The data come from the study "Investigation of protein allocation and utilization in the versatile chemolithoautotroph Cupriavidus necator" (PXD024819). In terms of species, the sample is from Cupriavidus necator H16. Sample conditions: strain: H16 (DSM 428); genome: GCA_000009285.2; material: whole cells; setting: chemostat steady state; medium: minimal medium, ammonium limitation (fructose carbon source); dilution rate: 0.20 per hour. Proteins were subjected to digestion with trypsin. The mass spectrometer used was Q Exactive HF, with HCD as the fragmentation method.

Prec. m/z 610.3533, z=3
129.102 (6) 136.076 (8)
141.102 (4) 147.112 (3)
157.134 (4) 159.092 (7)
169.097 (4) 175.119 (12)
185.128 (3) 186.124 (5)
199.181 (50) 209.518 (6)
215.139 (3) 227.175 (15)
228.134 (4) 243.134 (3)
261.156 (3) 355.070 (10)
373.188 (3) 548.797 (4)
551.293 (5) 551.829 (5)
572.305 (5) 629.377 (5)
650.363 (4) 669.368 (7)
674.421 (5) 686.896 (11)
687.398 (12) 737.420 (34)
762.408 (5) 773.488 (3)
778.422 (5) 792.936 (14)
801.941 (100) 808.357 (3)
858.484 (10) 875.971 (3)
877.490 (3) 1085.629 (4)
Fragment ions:
y(1): 175.119
y(5): 629.377
y(9)^2: 551.829
y(12)^2: 686.896
y(13)^2: 737.420
y(14)^2: 801.941
y(15)^2: 858.484
b(2): 227.175
y(9)-NH3: 1085.629
y(14)-H2O^2: 792.936
a(2): 199.181
internal IE-CO: 215.139
internal IE: 243.134
y(12)^2+i: 687.398
Peptide call: LIETGNVFVARPPLFR
Confidence in the match: 90%
PTMs: none | Precursor error: +1.2 ppm | Share of listed intensity explained: 70% | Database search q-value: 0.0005 | Protein: DNA topoisomerase 4 subunit B (parE, Q0K8C2) | Precursor neutral mass: 1828.038 Da | Residues the ladder does not order: G5-V7, F8-R11, P12-F15